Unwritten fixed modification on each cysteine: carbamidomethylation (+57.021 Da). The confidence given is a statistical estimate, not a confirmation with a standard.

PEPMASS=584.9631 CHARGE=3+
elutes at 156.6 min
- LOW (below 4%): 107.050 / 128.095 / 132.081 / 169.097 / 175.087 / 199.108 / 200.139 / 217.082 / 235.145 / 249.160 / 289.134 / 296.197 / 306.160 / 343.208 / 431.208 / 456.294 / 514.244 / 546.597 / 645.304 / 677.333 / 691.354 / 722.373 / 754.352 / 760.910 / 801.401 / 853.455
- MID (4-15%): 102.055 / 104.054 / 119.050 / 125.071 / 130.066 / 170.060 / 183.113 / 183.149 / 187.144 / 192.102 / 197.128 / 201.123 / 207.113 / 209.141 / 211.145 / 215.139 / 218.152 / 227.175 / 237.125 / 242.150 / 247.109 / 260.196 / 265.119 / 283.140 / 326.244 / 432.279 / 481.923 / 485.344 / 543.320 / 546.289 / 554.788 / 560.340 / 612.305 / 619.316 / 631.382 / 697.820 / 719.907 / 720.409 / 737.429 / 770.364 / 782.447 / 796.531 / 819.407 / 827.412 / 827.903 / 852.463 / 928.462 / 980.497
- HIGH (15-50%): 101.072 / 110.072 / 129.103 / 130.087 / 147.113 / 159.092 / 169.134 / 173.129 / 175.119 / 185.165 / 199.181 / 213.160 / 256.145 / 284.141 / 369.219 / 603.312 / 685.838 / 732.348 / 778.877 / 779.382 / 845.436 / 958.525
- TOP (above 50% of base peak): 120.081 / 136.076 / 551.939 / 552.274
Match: VPWFDQQN[+0.9840]GRTYLK
ID confidence: 0.98
Modifications: deamidation on N8 | Molecular formula: C81H117N21O23 | Theoretical neutral mass: 1751.8631 Da | Share of listed intensity explained: 48% | Protein: Histone H1.10 (H1-10, Q92522) | Protein's organism: Homo sapiens
Fragment matches: imm Y = 136.076 | imm F = 120.081 | y13³⁺ iso1 = 552.274 | y13³⁺ = 551.939 | y1-H2O = 129.103 | y1 = 147.113 | y11²⁺ = 685.838 | imm W = 159.092 | y1-NH3 = 130.087 | y12²⁺ iso1 = 779.382 | y12²⁺ = 778.877 | a2 = 169.134 | y6²⁺ = 369.219 | imm Q = 101.072 | b2 = 197.128 | y7 = 852.463 | y6-NH3 = 720.409 | y13²⁺ = 827.412 | y12-NH3²⁺ = 770.364 | y10²⁺ = 612.305 | y2 = 260.196 | y9²⁺ = 554.788 | y6 = 737.429 | y11-NH3²⁺ = 677.333 | internal-PWF = 431.208 | b5 = 645.304

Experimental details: The sample analysed here came from Homo sapiens. The sample: material: cells; extract: HLA class I bound peptides (immunoprecipitation); fraction: SCX fraction 3. Acquired with HCD fragmentation.